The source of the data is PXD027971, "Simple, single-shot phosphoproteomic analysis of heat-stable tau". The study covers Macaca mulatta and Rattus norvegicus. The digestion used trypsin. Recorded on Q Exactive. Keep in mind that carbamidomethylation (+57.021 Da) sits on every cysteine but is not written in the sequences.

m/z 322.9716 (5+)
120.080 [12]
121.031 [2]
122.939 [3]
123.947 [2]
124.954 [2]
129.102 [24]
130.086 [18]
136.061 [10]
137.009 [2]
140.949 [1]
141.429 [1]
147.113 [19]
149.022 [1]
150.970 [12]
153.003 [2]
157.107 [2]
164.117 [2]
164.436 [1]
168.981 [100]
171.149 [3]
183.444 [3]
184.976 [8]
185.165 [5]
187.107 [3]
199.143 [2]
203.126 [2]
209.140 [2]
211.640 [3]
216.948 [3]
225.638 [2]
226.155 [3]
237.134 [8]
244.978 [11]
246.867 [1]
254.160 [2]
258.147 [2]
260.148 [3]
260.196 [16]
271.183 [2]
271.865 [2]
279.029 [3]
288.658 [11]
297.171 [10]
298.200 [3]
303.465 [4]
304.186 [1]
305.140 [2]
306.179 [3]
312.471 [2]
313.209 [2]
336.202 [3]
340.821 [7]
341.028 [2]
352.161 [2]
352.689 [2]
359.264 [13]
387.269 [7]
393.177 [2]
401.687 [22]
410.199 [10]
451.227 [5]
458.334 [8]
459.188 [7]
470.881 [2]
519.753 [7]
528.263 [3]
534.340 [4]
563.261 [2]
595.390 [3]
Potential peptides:
#1 RRHS(+79.97)GQDVHVVLK (99%)
Mods: phosphorylation on S4; Chemical formula: C65H112N25O21P; Theoretical neutral mass: 1609.8202 Da; Error: +0.9 ppm; Matched intensity: 34%; Backbone bonds with an ion: 8 of 12; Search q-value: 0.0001; Protein match: NSFL1 cofactor p47 (Nsfl1c, O35987); Location: 173-185; Taxon: Rattus norvegicus; Stretches of unproven order: S4-D7
Fragment annotation: 129.102 -> y1-H2O, 130.086 -> y1-NH3, 147.113 -> y1, 157.107 -> b2(2+), 225.638 -> b3(2+), 260.148 -> b4-H3PO4(2+), 260.196 -> y2, 288.658 -> b5-H3PO4(2+), 298.200 -> y5(2+), 313.209 -> b2, 336.202 -> int(VHV), 352.161 -> int(DVH), 352.689 -> b6-H3PO4(2+), 359.264 -> y3, 410.199 -> b7-H3PO4(2+), 451.227 -> int(DVHV), 458.334 -> y4, 459.188 -> b7(2+), 528.263 -> b9-H3PO4(2+), 595.390 -> y5